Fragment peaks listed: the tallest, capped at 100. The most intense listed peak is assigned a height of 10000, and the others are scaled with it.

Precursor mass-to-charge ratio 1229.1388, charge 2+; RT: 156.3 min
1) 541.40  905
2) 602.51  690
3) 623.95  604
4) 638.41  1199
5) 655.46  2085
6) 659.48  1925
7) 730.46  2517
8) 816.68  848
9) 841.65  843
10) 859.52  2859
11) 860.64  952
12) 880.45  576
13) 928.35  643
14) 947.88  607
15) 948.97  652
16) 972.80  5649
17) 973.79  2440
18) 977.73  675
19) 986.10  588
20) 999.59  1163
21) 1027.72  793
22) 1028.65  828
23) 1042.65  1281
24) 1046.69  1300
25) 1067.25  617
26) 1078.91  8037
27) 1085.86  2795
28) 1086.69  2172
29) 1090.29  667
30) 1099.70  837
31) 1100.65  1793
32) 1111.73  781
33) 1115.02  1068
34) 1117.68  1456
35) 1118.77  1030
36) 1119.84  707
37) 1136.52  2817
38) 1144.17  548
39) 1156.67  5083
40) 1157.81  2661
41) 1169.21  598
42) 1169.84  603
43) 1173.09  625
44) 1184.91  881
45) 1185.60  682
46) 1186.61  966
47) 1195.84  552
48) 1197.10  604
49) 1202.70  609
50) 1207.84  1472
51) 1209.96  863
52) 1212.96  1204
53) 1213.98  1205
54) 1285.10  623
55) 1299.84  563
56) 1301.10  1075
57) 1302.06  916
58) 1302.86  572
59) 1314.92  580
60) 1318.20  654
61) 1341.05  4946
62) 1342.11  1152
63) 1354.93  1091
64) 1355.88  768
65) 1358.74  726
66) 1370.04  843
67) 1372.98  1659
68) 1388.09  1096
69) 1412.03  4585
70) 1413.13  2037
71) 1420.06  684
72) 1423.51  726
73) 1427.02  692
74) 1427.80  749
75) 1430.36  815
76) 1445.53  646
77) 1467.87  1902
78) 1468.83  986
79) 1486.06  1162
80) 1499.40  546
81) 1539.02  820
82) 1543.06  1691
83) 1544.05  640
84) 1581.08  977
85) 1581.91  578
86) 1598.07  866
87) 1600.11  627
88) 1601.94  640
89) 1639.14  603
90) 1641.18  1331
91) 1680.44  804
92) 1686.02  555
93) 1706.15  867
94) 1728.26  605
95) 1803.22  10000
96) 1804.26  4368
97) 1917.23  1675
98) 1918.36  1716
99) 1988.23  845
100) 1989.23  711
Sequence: SVDPAANPYMALAAILEAGLDGIK[Carbamidomethyl]
Confidence in the match: 35%
Runners-up: SVDPAANPYMALAAILEAGLD[Carbamidomethyl]GIK [30%]
Too few site-determining ions to place the modification firmly.
Neutral mass: 2456.263 Da
Explained peaks for the leading candidate: {"b6": 541.40, "y5": 602.51, "b7-NH3": 638.41, "b7": 655.46, "y6": 659.48, "y7": 730.46, "y8-H2O": 841.65, "y8": 859.52, "y8 iso1": 860.64, "y9": 972.80, "y9 iso1": 973.79, "b10-H2O": 1028.65, "b10": 1046.69, "y21++": 1078.91, "y10": 1085.86, "y10 iso1": 1086.69, "b11-H2O": 1099.70, "b11-NH3": 1100.65, "b11": 1117.68, "b11 iso1": 1118.77, "y22++": 1136.52, "y11": 1156.67, "y11 iso1": 1157.81, "a12": 1202.70, "y12-H2O": 1209.96, "y13": 1341.05, "y13 iso1": 1342.11, "b14-H2O": 1354.93, "b14": 1372.98, "y14": 1412.03, "y14 iso1": 1413.13, "b15-H2O": 1467.87, "b15-H2O iso1": 1468.83, "b15": 1486.06, "y15": 1543.06, "y15 iso1": 1544.05, "b16-H2O": 1581.08, "y16": 1706.15, "b17": 1728.26, "y17": 1803.22, "y17 iso1": 1804.26, "y18": 1917.23, "y18 iso1": 1918.36, "y19": 1988.23, "y19 iso1": 1989.23}

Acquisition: The sample was obtained from Staphylococcus aureus subsp. aureus str. Newman. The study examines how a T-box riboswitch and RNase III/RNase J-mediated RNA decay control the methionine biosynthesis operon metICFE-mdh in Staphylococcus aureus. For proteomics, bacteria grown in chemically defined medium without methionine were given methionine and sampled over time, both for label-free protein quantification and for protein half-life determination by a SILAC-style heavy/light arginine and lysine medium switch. The sample: strain: Newman; material: cells; medium: chemically defined medium without methionine; treatment: methionine addition after methionine deprivation; dose: 10 mM methionine; time: 60 min after methionine addition; method: Orbitrap Elite, label-free. Digest: trypsin. Fragmentation = CID. Fragment tolerance: 0.5 m/z.